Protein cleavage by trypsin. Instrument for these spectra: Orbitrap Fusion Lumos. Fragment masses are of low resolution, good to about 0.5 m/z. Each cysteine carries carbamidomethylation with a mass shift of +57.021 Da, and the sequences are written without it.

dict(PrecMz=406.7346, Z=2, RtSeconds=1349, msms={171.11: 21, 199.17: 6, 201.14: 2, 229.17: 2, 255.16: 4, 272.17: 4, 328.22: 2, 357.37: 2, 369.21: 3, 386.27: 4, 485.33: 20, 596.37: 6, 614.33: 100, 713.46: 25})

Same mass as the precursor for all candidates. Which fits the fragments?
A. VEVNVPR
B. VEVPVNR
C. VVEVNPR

Answer: C
The counts of b and y ions that match are 6 for A, 5 for B and 8 for C.

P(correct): 0.99
Peak assignments:
272.17 y2
386.27 y3
485.33 y4
614.33 y5
713.46 y6
199.17 b2
328.22 b3
255.16 y2-NH3
369.21 y3-NH3
596.37 y5-H2O
171.11 a2